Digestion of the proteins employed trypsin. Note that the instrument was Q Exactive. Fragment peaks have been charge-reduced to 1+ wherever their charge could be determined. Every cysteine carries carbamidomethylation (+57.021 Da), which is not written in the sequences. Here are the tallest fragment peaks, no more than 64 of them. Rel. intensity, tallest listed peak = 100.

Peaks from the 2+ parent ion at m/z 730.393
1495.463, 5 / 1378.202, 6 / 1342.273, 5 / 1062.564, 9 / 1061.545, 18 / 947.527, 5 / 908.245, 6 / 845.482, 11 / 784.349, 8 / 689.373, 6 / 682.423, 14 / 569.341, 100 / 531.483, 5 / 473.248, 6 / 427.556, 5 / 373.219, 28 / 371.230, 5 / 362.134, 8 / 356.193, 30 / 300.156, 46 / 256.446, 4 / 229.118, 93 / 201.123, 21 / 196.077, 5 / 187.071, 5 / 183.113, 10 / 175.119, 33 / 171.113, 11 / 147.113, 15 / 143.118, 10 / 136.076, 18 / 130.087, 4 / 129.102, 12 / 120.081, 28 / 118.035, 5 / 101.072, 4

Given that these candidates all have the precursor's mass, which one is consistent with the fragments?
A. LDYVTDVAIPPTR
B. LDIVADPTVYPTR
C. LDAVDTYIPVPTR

C

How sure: very high, 99%
Fragment assignments: 136.08 is Imm-Y; 143.12 is internal AV-CO; 171.11 is internal AV; 175.12 is y1; 187.07 is internal DA; 201.12 is a2; 229.12 is b2; 300.16 is b3; 356.19 is y3-NH3; 373.22 is y3; 569.34 is y5; 682.42 is y6; 845.48 is y7; 1061.55 is y9